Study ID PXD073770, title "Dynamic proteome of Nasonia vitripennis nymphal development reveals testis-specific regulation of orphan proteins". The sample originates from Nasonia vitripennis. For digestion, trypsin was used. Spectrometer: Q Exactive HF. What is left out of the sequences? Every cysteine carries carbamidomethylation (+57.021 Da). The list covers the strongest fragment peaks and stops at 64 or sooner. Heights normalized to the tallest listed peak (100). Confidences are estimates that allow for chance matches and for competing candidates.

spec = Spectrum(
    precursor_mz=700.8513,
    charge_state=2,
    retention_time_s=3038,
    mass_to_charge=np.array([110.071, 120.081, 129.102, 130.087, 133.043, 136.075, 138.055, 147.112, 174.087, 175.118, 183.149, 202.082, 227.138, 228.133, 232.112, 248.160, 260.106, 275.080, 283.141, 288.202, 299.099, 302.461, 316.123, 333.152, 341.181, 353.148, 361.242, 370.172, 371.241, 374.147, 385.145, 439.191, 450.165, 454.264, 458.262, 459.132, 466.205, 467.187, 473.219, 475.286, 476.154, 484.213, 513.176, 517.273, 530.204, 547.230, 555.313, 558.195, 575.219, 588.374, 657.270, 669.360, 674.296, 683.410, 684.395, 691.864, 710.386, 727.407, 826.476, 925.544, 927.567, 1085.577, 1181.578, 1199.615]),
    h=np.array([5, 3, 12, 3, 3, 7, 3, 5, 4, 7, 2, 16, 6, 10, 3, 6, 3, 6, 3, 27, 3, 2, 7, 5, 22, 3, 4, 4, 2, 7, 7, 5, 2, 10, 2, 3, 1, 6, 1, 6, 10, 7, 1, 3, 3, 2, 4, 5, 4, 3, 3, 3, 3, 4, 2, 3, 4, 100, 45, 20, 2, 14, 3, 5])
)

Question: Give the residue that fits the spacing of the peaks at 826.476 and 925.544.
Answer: The spacing comes out at 99.068. That corresponds to valine (V), residue mass 99.068.

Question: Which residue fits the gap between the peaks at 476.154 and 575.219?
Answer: A residue mass of 99.068, that of valine (V), matches the observed gap of 99.065.

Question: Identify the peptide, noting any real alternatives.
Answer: {"NSNCVVPINDIR": "99%"}

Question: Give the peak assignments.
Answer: 133.04 (imm. C(cam)), 174.09 (a2), 175.12 (y1), 202.08 (b2), 228.13 (internal IN), 232.11 (internal CV-CO), 260.11 (internal CV), 275.08 (internal NC), 288.20 (y2), 299.10 (b3-NH3), 316.12 (b3), 374.15 (internal NCV), 459.13 (b4-NH3), 473.22 (internal NCVV), 476.15 (b4), 517.27 (y4), 547.23 (a5), 558.20 (b5-NH3), 575.22 (b5), 657.27 (b6-NH3), 674.30 (b6), 710.39 (y6-NH3), 727.41 (y6), 826.48 (y7), 925.54 (y8), 1085.58 (y9), 1199.62 (y10)

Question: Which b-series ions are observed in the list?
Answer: b2, b3, b4, b5 and b6.